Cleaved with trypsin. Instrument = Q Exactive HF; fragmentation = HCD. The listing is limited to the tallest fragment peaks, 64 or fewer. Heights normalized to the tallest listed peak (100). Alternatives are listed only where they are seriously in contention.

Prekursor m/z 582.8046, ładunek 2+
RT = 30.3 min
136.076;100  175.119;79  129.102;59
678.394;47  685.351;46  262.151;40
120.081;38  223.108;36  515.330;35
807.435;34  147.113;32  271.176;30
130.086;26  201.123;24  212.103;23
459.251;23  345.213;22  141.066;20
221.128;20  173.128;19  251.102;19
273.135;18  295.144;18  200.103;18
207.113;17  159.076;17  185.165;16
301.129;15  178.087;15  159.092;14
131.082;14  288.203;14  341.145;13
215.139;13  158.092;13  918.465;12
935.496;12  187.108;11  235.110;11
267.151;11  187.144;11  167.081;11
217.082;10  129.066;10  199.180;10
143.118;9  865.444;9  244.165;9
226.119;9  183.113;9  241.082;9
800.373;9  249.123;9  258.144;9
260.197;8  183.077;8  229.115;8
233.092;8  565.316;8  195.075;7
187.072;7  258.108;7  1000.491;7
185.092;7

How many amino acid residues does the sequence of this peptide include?
Peptide length = 11 residues.

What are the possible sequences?
GTAQEYGGIIR
Posterior probability: 99%
Alternative assignments: nothing close

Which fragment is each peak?
* 175.119 = y1
* 288.203 = y2
* 515.330 = y5
* 678.394 = y6
* 807.435 = y7
* 935.496 = y8
* 159.076 = b2
* 158.092 = y1-NH3
* 271.176 = y2-NH3
* 918.465 = y8-NH3
* 141.066 = b2-H2O
* 212.103 = b3-H2O
* 341.145 = b4-NH3
* 131.082 = a2
* 136.076 = Y immonium

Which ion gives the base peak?
m/z 136.076 is due to Y immonium, that is, the immonium ion of tyrosine.